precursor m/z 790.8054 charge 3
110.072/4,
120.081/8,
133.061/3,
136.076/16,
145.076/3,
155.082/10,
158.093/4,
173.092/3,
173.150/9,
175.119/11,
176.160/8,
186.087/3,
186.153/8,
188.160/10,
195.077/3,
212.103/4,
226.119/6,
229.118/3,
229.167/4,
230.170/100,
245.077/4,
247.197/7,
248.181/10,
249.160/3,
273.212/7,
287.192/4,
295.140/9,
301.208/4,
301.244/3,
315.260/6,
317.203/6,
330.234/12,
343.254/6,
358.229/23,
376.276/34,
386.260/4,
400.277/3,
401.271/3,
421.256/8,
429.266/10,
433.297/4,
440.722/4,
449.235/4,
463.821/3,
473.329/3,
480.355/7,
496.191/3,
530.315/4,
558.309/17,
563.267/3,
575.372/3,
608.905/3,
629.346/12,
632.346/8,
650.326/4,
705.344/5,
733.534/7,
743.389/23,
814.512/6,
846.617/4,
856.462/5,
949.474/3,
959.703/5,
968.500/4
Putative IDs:
1. [+229.1629]-QAEANPGASVQELIK[+229.1629]K[+229.1629]: 0.99
Mods: a TMT 6/10/11-plex tag on the N-terminus, a TMT 6/10/11-plex tag on K15 and a TMT 6/10/11-plex tag on K16
Calculated mass: 2369.3887 Da
Intensity explained: 53%
Order not fixed by the main ion series: P6-A8, S9-V10, Q11-E12
Annotation:
230.17 intact tag
376.28 y1
358.23 b1
743.39 b5
558.31 b3
330.23 a1
629.35 b4
429.27 b2
733.53 y2
480.36 y4^2+
814.51 y11^2+
226.12 int PGA
959.70 y4
846.62 y3
968.50 b8
530.32 a3
608.91 y6^2+
401.27 a2

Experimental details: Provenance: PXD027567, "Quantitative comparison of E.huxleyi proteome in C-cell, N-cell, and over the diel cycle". The sample derives from Emiliania huxleyi. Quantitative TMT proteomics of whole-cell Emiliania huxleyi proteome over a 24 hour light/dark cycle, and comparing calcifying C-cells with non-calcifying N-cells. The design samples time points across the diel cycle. Cleavage enzyme: trypsin. Fragmentation was carried out by HCD, with Q Exactive HF as the instrument.